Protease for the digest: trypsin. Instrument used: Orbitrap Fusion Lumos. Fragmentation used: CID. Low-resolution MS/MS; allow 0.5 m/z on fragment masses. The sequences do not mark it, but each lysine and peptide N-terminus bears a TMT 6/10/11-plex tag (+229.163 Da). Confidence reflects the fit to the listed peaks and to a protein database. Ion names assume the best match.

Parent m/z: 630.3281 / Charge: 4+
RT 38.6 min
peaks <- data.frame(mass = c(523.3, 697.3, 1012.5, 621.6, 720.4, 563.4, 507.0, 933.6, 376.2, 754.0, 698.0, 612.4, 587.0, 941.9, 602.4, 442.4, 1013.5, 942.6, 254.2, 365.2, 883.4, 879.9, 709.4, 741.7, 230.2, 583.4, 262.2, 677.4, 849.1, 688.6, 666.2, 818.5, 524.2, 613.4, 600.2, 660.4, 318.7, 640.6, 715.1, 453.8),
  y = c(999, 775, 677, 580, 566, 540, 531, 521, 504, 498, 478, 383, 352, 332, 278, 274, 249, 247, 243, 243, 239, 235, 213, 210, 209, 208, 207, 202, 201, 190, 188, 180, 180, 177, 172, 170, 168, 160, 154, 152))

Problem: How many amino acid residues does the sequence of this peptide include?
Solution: 17 residues in total.

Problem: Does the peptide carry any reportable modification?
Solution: Yes. On the peptide: oxidation on M16.

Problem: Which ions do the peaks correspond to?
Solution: 376.2: y1 +K, 523.3: y2 +M(ox), 262.2: y2 2+, 318.7: y3 2+ +L, 583.4: y8 2+, 640.6: y9 2+ +N, 697.3: y10 2+ +N, 754.0: y11 2+ +I, 818.5: y12 2+ +E, 720.4: b4, 883.4: b5 +Y, 442.4: b5 2+, 1012.5: b6 +E, 677.4: b9 2+ +INN, 849.1: b12 2+ +EDV, 941.9: b14 2+ +DA, 365.2: a1, 524.2: y2 13C, 1013.5: b6 13C

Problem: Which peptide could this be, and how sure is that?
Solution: YVEVYEINNEDVDALM(ox)K
Match confidence: very strong

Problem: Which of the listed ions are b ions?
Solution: b4, b5, b6, b9, b12 and b14.

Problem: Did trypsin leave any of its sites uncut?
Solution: No, none.

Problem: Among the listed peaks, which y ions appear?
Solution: y1, y2, y3, y8, y9, y10, y11 and y12.